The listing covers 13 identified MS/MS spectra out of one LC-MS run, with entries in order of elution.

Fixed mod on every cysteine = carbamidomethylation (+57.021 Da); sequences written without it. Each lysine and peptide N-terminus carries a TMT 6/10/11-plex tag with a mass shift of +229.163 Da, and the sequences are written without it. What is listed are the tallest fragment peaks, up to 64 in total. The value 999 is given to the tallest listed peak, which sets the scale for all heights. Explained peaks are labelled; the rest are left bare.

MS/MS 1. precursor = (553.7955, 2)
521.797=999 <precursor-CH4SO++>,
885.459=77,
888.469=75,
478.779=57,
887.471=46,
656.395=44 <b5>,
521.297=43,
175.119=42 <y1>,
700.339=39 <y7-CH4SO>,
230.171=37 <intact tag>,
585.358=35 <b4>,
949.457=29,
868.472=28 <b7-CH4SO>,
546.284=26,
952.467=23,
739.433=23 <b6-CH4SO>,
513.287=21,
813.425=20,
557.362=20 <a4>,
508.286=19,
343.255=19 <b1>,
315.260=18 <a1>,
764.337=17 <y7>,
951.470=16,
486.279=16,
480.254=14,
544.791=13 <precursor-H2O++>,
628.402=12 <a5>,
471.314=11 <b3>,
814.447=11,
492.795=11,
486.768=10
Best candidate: LGANAM(+15.99)ER
Assignment confidence: high, 90%

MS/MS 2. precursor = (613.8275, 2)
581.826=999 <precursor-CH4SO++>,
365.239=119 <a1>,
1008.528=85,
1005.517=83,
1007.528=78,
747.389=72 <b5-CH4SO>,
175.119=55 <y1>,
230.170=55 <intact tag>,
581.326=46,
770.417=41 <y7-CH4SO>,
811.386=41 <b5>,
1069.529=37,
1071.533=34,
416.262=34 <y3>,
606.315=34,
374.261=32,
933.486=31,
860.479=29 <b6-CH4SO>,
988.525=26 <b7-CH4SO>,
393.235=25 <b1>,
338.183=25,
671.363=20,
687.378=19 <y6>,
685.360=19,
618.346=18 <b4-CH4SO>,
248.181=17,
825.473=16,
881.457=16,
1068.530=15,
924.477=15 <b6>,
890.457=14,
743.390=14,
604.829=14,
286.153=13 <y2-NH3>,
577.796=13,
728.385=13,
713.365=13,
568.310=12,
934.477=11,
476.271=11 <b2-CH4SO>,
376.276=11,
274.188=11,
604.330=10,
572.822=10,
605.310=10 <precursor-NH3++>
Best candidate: YM(+15.99)AAELQR
Assignment confidence: high, 90%

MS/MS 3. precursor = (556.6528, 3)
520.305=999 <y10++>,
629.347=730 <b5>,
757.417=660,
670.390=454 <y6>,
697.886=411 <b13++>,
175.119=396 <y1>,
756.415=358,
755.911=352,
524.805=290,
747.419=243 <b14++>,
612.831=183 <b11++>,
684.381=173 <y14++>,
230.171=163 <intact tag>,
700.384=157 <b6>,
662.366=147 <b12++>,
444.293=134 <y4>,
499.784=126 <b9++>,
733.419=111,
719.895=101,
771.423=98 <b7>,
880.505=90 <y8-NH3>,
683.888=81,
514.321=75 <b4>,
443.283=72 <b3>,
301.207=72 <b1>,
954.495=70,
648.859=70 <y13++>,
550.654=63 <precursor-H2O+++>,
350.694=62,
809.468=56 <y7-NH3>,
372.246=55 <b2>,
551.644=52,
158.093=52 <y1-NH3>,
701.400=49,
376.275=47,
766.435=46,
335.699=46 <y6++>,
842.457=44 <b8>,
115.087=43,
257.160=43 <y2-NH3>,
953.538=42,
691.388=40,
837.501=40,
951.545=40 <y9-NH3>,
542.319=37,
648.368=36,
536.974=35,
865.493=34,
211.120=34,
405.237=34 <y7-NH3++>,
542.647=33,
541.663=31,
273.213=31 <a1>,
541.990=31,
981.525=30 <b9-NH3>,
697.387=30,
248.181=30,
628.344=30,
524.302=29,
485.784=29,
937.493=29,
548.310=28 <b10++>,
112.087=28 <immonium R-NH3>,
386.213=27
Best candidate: AAAADAAARPEVAVR
Assignment confidence: very high, 99%

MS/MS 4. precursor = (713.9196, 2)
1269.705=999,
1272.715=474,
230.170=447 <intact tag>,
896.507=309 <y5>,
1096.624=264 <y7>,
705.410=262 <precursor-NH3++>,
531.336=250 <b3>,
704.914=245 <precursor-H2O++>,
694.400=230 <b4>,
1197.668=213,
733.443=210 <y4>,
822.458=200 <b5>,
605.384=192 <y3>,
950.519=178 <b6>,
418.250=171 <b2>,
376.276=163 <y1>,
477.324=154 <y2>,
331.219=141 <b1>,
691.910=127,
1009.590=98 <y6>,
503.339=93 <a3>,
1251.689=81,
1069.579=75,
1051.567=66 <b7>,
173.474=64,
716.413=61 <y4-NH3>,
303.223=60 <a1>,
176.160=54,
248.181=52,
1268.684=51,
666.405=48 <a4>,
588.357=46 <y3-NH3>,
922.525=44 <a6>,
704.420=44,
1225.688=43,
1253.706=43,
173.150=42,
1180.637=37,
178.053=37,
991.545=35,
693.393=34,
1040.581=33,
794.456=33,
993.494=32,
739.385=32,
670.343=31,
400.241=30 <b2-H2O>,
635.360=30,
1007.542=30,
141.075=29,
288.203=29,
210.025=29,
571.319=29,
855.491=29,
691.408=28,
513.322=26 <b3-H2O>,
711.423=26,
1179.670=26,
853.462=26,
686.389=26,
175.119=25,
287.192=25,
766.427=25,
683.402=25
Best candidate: TSLYQQTK
Assignment confidence: very high, 99%

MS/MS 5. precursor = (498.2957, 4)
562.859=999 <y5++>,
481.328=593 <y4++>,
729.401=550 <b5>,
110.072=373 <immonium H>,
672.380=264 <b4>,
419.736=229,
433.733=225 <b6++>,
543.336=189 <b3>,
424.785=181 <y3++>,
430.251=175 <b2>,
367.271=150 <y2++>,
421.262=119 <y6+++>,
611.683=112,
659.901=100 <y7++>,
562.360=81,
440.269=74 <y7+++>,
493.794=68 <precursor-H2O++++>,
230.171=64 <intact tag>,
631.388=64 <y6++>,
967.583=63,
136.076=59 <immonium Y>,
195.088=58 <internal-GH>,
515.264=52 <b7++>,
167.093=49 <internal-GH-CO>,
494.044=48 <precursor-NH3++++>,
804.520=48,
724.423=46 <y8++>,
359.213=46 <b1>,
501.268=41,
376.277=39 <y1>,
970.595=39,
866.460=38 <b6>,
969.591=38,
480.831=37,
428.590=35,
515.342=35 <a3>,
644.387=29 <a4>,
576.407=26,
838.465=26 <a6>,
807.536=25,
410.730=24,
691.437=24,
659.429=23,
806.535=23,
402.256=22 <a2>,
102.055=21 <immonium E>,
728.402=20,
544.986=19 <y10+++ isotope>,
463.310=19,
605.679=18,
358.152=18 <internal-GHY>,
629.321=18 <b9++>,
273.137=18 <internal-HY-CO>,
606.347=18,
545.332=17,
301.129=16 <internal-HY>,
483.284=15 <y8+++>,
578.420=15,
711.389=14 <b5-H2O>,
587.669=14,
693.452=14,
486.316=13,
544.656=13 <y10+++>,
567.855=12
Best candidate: EAIEGHYIDKK
Assignment confidence: very high, 99%

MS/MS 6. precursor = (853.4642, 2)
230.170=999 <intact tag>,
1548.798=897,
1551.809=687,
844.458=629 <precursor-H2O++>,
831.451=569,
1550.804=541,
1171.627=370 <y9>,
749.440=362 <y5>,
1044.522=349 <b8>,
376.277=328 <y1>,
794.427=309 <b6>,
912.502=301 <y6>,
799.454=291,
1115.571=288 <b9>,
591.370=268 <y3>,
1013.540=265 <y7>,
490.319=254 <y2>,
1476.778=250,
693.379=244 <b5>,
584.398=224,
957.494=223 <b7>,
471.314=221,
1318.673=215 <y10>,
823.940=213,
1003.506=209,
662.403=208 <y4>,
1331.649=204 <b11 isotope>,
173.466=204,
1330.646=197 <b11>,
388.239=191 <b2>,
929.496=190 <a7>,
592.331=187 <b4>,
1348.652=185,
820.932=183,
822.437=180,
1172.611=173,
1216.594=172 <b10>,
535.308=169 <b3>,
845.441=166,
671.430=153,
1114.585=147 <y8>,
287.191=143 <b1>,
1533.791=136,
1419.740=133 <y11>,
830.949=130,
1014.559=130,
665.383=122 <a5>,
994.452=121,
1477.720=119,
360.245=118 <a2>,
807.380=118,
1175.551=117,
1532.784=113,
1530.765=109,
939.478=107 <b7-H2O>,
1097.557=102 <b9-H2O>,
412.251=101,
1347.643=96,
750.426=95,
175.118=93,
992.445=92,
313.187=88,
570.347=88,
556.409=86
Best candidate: GTFGTTYSATNK
Assignment confidence: very high, 99%

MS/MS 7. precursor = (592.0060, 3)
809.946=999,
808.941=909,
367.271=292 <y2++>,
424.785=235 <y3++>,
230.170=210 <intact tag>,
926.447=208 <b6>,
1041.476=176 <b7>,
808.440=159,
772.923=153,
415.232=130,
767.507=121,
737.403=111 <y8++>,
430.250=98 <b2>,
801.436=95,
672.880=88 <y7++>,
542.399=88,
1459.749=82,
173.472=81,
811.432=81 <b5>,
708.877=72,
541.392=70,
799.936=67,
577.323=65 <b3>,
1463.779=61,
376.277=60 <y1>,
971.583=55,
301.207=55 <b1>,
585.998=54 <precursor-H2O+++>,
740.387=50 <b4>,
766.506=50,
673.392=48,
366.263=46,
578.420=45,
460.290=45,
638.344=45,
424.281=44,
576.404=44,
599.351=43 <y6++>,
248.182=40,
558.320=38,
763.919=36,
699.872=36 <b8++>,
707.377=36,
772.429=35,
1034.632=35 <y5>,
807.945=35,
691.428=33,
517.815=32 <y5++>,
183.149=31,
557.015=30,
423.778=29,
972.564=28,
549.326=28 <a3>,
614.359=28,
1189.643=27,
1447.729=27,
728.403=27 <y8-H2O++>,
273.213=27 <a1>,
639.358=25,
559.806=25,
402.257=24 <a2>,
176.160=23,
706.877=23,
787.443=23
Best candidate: AEFYADDKK
Assignment confidence: very high, 99%

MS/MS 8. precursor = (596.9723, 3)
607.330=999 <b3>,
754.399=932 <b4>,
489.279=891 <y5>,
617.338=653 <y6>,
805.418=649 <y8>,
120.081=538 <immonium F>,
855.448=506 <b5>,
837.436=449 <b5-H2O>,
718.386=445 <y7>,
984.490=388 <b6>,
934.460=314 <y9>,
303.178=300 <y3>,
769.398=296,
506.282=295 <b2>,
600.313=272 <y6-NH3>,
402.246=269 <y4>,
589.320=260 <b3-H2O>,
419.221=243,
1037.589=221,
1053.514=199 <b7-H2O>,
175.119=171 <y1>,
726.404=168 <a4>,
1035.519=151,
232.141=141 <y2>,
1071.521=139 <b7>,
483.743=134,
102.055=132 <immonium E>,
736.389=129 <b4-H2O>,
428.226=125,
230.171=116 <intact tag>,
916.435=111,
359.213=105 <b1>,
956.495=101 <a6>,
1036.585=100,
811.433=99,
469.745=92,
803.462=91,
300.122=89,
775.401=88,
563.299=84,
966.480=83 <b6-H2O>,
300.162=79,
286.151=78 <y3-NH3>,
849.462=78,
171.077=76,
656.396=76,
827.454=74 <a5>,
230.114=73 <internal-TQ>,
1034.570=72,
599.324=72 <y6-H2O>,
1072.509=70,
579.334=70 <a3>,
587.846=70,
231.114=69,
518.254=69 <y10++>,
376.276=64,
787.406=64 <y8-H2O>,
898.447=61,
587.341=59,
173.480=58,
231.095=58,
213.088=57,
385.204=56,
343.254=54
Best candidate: EFTFTESTQSVAGR
Assignment confidence: very high, 99%

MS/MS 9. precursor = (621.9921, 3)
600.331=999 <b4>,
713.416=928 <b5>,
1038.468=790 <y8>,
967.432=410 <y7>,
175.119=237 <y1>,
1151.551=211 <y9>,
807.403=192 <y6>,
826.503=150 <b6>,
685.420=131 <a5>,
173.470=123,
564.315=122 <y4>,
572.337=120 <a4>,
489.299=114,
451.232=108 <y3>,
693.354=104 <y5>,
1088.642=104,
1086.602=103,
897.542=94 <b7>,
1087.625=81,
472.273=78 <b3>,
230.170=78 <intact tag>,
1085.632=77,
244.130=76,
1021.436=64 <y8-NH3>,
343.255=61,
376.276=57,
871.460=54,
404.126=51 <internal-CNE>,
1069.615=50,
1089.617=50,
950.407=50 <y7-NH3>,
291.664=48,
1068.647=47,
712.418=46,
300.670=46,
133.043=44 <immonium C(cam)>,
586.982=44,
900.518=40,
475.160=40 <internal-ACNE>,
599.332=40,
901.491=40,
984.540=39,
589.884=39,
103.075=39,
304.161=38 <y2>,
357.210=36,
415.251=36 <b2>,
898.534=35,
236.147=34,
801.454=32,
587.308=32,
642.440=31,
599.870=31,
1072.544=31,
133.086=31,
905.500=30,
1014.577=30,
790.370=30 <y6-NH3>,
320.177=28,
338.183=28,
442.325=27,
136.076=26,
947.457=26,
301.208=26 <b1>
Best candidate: ANGQIIACNEIFER
Assignment confidence: very high, 99%

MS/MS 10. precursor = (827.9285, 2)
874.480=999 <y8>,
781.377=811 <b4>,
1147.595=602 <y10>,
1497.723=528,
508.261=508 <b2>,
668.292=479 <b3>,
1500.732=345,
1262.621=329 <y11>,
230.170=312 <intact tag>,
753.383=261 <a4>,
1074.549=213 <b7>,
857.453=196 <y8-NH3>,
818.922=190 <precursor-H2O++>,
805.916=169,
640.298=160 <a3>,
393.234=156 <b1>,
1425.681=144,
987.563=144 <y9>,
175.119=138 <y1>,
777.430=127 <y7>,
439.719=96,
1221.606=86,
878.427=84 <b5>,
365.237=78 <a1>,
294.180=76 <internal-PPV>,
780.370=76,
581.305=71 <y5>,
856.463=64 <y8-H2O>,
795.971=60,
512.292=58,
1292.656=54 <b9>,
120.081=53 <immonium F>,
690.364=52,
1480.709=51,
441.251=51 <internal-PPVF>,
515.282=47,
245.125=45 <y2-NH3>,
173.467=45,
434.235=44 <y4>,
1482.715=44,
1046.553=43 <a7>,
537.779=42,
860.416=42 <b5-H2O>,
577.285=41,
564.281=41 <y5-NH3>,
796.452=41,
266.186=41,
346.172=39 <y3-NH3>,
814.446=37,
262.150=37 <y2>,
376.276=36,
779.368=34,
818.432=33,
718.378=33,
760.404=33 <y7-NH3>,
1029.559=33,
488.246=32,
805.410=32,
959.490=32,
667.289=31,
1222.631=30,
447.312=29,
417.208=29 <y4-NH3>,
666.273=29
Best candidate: YDCLPPVFATSR
Assignment confidence: very high, 99%

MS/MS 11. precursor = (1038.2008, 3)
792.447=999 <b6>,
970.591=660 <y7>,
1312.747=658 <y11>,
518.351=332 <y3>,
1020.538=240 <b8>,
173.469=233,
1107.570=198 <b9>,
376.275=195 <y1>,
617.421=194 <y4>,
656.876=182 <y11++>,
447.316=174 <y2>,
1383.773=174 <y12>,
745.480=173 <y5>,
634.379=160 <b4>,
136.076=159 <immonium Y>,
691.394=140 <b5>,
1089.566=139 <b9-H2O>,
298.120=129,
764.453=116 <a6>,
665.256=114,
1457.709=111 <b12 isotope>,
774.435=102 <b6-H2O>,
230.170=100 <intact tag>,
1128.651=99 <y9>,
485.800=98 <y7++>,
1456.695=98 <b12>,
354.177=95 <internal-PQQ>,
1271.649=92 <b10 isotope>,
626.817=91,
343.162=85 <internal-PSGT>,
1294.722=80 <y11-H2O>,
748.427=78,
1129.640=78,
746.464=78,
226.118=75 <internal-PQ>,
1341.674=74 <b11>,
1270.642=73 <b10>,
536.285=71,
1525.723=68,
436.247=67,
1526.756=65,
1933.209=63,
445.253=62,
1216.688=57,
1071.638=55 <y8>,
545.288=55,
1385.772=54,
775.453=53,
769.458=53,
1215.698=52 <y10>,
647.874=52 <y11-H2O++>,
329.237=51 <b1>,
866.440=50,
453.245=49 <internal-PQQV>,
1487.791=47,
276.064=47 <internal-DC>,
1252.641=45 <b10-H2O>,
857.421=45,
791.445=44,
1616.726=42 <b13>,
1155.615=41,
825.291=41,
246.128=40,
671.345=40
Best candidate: VSFAGTPMSYADCIAPSGTPQQVAAK
Assignment confidence: very high, 99%

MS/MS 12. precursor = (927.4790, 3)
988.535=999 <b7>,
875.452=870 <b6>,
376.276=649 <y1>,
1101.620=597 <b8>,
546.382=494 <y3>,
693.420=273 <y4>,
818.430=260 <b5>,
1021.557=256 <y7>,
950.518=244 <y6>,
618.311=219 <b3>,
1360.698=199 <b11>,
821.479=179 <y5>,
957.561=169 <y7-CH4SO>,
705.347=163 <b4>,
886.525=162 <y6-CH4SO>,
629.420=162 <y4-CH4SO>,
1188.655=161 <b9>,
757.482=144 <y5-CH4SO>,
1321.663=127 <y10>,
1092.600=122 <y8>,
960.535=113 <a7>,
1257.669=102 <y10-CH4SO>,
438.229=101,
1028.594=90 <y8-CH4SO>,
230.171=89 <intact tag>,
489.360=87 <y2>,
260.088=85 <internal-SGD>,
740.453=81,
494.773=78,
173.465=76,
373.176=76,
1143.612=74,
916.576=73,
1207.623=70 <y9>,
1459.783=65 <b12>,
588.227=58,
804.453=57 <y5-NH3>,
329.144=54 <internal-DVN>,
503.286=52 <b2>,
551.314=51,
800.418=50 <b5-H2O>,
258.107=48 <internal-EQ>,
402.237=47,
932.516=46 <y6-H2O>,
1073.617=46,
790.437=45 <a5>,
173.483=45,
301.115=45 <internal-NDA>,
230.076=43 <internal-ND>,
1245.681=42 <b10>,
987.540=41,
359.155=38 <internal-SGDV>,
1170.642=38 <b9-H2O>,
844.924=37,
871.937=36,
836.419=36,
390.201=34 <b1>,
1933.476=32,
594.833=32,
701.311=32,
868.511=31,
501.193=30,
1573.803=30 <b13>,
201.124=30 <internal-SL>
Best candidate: CLDSLGLISGDVNDAAEQM(+15.99)GIK
Assignment confidence: very high, 99%

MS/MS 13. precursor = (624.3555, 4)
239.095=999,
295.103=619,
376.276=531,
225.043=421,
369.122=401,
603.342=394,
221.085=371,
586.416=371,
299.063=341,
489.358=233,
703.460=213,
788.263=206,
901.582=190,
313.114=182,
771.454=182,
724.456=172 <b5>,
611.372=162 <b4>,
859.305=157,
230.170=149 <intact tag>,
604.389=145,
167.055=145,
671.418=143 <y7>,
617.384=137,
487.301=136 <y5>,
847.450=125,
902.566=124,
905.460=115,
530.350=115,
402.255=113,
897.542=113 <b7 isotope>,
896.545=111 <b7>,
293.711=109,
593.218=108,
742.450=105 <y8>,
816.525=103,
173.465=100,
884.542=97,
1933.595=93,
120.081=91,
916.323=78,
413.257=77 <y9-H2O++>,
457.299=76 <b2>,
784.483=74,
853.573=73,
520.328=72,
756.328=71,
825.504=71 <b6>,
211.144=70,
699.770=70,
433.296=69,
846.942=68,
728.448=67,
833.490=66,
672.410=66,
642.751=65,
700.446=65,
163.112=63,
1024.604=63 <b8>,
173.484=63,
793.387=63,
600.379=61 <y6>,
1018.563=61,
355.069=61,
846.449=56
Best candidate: LNPGLTAQQQSAAAATAALVAAAR
Assignment confidence: high, 90%

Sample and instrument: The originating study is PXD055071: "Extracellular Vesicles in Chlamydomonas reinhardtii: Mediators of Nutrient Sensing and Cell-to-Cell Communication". Source organism: Chlamydomonas reinhardtii. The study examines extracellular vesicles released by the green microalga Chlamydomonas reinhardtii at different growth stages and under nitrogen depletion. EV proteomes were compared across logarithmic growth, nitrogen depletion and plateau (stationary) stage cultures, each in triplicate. The sample: material: extracellular vesicles from culture medium. The proteins were cleaved with trypsin. MS instrument: Orbitrap Fusion | fragmentation: HCD.